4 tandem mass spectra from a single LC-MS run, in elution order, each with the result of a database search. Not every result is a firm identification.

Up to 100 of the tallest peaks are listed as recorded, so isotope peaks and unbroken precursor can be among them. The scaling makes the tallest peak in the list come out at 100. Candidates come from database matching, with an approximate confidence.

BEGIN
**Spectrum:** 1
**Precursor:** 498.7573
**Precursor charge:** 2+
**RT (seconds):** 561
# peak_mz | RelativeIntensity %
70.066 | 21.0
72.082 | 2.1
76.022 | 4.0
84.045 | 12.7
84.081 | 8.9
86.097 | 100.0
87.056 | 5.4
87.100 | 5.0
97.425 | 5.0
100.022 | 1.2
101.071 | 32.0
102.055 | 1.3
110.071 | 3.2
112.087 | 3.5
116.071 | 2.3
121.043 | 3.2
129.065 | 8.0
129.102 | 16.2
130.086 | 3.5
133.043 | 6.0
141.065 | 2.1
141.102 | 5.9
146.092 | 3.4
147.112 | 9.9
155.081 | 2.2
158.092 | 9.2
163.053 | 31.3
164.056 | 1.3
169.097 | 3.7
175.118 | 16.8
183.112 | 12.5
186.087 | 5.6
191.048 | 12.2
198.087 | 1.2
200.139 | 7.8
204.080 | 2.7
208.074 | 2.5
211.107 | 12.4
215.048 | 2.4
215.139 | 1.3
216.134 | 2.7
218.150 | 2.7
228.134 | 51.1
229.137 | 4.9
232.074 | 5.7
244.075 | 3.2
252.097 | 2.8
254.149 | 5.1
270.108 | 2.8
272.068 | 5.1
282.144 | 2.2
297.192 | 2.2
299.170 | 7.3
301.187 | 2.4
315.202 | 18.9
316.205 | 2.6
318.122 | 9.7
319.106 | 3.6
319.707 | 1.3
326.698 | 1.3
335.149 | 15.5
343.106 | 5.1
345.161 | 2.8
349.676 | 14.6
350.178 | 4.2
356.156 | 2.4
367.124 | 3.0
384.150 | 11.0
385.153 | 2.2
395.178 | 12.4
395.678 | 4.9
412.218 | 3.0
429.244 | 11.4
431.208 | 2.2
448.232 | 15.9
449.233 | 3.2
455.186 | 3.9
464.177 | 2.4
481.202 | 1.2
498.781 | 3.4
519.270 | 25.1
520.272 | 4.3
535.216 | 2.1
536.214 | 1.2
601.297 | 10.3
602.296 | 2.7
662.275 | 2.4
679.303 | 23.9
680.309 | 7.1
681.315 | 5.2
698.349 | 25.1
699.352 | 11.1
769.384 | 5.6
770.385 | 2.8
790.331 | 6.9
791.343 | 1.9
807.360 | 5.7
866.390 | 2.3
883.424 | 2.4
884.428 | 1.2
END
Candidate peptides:
- INAPGDNPAK 0.99
Matched peaks: 70.066 [Imm-P], 84.081 [Imm-K-NH3], 86.097 [Imm-L/I], 87.056 [Imm-N], 87.100 [Imm-L/I iso1], 129.102 [y1-H2O], 130.086 [y1-NH3], 141.102 [int. AP-CO], 147.112 [y1], 155.081 [int. PG], 158.092 [int. NA-CO], 169.097 [int. AP], 186.087 [int. NA], 200.139 [a2], 211.107 [b2-NH3], 218.150 [y2], 228.134 [b2], 229.137 [b2 iso1], 270.108 [int. PGD], 282.144 [b3-NH3], 297.192 [y3-H2O], 299.170 [b3], 315.202 [y3], 316.205 [y3 iso1], 349.676 [y7++], 350.178 [y7++ iso1], 384.150 [int. PGDN], 385.153 [int. PGDN iso1], 412.218 [y4-NH3], 429.244 [y4], 481.202 [int. PGDNP], 601.297 [y6], 602.296 [y6 iso1], 698.349 [y7], 699.352 [y7 iso1], 769.384 [y8], 770.385 [y8 iso1], 866.390 [y9-NH3], 883.424 [y9], 884.428 [y9 iso1]

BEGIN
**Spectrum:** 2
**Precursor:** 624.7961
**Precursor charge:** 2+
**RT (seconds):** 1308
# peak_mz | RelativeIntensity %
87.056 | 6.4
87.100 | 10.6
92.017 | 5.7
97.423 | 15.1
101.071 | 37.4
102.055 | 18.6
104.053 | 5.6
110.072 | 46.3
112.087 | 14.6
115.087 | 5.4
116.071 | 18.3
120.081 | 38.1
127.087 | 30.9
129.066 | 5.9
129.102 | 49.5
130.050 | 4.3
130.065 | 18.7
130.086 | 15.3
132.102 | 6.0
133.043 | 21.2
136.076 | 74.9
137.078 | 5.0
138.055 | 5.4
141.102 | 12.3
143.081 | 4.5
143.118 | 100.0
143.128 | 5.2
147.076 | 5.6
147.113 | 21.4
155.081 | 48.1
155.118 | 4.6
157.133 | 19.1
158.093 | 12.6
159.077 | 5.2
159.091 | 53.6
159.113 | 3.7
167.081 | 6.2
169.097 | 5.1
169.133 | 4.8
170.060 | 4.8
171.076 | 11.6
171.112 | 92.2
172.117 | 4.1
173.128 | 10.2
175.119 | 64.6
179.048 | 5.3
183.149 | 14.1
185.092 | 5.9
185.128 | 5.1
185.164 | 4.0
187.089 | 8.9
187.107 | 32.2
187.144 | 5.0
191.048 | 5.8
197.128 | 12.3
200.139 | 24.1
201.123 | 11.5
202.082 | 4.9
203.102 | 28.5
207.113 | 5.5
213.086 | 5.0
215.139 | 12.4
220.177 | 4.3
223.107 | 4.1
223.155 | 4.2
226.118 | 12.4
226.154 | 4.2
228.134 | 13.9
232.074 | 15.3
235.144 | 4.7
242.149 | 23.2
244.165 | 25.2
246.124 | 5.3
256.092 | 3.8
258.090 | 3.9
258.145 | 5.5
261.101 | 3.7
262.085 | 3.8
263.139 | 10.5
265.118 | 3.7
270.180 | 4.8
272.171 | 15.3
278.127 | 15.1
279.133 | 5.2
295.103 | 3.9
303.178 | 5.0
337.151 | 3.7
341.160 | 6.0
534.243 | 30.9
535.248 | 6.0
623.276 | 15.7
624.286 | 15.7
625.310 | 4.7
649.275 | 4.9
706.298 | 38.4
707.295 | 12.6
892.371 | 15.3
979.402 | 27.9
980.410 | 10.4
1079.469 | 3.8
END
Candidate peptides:
- GIVSWGDAC[+57.0215]GAR 0.99
Matched peaks: 112.087 [Imm-R-NH3], 133.043 [Imm-C(cam)], 143.118 [a2], 158.093 [y1-NH3], 159.091 [Imm-W], 171.112 [b2], 172.117 [b2 iso1], 175.119 [y1], 270.180 [b3], 303.178 [y3], 534.243 [y5], 535.248 [y5 iso1], 649.275 [y6], 706.298 [y7], 707.295 [y7 iso1], 892.371 [y8], 979.402 [y9], 980.410 [y9 iso1]

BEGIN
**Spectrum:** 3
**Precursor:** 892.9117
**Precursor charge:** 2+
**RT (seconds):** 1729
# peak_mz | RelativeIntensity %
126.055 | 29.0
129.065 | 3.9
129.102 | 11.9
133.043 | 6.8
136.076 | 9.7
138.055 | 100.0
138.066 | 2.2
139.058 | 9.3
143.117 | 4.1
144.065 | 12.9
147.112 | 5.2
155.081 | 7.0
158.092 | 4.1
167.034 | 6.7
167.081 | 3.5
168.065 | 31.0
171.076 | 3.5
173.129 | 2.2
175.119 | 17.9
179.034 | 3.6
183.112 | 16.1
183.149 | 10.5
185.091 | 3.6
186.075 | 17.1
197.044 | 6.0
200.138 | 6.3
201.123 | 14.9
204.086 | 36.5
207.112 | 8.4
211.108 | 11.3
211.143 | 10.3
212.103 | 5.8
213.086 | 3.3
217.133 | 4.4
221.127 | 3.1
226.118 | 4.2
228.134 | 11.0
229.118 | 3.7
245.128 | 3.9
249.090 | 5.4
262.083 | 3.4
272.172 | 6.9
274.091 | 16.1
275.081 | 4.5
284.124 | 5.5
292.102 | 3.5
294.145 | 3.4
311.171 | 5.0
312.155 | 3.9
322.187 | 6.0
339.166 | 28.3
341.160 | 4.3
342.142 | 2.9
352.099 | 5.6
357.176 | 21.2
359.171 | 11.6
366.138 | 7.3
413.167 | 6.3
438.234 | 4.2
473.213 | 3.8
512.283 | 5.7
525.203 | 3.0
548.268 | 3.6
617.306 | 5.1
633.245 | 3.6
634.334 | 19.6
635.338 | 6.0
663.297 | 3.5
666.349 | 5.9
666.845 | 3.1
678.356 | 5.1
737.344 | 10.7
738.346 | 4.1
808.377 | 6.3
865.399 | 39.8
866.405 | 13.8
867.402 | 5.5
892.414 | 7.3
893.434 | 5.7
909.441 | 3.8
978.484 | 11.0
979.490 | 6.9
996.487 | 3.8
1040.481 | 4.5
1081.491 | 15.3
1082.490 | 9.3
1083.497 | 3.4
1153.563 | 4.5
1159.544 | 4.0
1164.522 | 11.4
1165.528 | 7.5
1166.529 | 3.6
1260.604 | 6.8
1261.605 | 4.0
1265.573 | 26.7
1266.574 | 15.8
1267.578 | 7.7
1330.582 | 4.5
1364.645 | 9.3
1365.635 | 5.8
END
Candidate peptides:
- EVQVTM[+15.9949]CIGACPSQFR 0.99
Matched peaks: 158.092 [y1-NH3], 175.119 [y1], 201.123 [a2], 211.108 [b2-H2O], 229.118 [b2], 322.187 [y2], 339.166 [b3-H2O], 352.099 [int. TM[+15.9949]C], 357.176 [b3], 438.234 [b4-H2O], 617.306 [y5-NH3], 634.334 [y5], 635.338 [y5 iso1], 737.344 [y6], 738.346 [y6 iso1], 808.377 [y7], 865.399 [y8], 866.405 [y8 iso1], 867.402 [y8 iso2], 978.484 [y9], 979.490 [y9 iso1], 1081.491 [y10], 1082.490 [y10 iso1], 1083.497 [y10 iso2], 1164.522 [y11-CH4SO], 1165.528 [y11-CH4SO iso1], 1166.529 [y11-CH4SO iso2], 1265.573 [y12-CH4SO], 1266.574 [y12-CH4SO iso1], 1267.578 [y12-CH4SO iso2], 1364.645 [y13-CH4SO]

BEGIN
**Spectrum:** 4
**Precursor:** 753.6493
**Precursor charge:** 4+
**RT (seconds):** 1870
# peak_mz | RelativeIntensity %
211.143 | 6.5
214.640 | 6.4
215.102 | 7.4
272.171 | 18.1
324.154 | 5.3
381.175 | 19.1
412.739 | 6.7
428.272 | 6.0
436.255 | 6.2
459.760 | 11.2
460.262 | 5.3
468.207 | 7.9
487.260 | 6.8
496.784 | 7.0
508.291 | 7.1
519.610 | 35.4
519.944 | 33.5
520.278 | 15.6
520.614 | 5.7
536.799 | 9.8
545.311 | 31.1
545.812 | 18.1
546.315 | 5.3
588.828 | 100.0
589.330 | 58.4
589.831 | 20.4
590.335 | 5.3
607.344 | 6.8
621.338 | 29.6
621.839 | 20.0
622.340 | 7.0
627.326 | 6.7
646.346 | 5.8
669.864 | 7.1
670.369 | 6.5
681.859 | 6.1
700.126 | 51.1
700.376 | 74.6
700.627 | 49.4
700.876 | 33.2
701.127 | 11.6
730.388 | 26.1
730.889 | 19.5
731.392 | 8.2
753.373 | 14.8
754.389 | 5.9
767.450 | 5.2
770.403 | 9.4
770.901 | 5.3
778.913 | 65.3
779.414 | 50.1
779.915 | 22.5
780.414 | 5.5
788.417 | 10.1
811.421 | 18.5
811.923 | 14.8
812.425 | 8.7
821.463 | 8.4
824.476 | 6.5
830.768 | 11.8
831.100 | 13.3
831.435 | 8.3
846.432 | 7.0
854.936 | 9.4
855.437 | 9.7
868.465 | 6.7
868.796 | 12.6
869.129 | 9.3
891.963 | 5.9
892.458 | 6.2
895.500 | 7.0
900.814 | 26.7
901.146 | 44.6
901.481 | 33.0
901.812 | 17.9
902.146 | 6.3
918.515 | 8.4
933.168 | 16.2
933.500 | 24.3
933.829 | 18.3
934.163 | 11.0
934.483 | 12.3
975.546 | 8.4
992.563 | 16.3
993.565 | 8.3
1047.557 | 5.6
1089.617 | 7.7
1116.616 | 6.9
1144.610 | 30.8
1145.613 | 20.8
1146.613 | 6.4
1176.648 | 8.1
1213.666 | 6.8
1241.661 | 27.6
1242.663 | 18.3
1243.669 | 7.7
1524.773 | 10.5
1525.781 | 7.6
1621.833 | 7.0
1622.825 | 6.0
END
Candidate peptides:
- DVPPLQAARPAP[+15.9949]PEPPADSPPAGPLERPR 0.30
- DVPPLQAARPAPP[+15.9949]EPPADSPPAGPLERPR 0.30
- DVPPLQAARP[+15.9949]APPEPPADSPPAGPLERPR 0.10
- another sequence or form 0.30
Positional isomers that this scan does not fully resolve.
Matched peaks, assuming the first: 211.143 [int. PL], 214.640 [y3++], 215.102 [b2], 272.171 [y2], 324.154 [int. PEP], 381.175 [int. PPAD], 412.739 [y7++], 428.272 [y3], 436.255 [int. PPLQ], 468.207 [int. PPADS], 487.260 [y14+++], 496.784 [y9++], 519.610 [y15+++], 519.944 [y15+++ iso1], 520.278 [y15+++ iso2], 520.614 [y15+++ iso3], 536.799 [y10-NH3++], 545.311 [y10++], 545.812 [y10++ iso1], 546.315 [y10++ iso2], 588.828 [y11++], 589.330 [y11++ iso1], 589.831 [y11++ iso2], 590.335 [y11++ iso3], 646.346 [y12++], 681.859 [y13++], 700.126 [y27++++], 700.376 [y27++++ iso1], 700.627 [y27++++ iso2], 700.876 [y27++++ iso3], 730.388 [y14++], 730.889 [y14++ iso1], 731.392 [y14++ iso2], 767.450 [y6], 770.403 [y15-NH3++], 770.901 [y15-NH3++ iso1], 778.913 [y15++], 779.414 [y15++ iso1], 779.915 [y15++ iso2], 780.414 [y15++ iso3], 824.476 [y7], 830.768 [y24+++], 831.100 [y24+++ iso1], 831.435 [y24+++ iso2], 868.465 [y25+++], 868.796 [y25+++ iso1], 869.129 [y25+++ iso2], 891.963 [y17++], 892.458 [y17++ iso1], 900.814 [y26+++], 901.146 [y26+++ iso1], 901.481 [y26+++ iso2], 901.812 [y26+++ iso3], 933.168 [y27+++], 933.500 [y27+++ iso1], 933.829 [y27+++ iso2], 934.163 [y27+++ iso3], 975.546 [y9-NH3], 992.563 [y9], 993.565 [y9 iso1], 1089.617 [y10], 1116.616 [b11], 1176.648 [y11]

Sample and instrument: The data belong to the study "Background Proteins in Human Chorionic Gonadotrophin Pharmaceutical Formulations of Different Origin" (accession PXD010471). The sample was taken from Homo sapiens. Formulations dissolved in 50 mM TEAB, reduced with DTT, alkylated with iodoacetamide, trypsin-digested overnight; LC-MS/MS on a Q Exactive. Protease used: trypsin. Recorded with HCD fragmentation (instrument: Q Exactive).